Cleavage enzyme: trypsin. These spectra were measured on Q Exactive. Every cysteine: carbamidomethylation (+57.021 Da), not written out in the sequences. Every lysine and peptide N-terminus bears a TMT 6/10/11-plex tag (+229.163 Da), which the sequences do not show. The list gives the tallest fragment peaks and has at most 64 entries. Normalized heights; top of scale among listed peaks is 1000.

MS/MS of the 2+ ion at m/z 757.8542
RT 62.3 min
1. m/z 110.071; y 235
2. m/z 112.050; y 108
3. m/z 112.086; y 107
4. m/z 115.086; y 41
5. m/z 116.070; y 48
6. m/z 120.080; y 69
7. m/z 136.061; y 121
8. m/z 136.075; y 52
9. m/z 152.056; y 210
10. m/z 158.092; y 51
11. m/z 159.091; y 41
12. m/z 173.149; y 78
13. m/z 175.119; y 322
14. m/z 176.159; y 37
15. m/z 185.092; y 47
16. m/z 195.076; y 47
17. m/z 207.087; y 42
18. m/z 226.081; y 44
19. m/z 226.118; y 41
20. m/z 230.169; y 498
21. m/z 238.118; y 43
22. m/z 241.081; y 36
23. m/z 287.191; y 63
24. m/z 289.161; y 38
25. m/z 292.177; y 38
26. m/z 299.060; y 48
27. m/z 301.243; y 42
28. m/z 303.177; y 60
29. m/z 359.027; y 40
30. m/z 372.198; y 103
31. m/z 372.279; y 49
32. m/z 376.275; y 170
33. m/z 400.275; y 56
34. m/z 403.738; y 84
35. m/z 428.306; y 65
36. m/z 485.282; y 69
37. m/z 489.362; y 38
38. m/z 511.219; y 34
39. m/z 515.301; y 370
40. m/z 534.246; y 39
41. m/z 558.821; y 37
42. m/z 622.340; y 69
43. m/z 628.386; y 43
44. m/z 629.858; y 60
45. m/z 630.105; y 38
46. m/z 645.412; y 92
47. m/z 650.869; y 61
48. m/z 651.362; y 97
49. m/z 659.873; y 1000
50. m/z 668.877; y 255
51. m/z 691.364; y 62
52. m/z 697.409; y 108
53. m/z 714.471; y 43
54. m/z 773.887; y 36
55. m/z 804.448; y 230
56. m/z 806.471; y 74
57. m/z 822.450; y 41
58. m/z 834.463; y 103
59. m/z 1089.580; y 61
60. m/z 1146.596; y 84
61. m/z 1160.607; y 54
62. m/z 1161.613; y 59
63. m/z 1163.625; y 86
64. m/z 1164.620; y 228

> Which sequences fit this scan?
GLDIS(ph)HIS(ph)QR
Probability correct: 0.99

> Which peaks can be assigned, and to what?
whole tag 230.17 | b3 515.30 | y1 175.12 | Imm-H 110.07 | b5-H3PO4 697.41 | Imm-R-NH3 112.09 | y3-H3PO4 372.20 | b6-H3PO4 834.46 | y4-H3PO4 485.28 | y5-H3PO4 622.34 | b1 287.19 | y2 303.18 | b2 400.28 | y1-NH3 158.09 | a2 372.28 | b4 628.39

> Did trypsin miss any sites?
Zero.

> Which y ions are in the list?
y1 and y2.

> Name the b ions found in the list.
b1, b2, b3 and b4.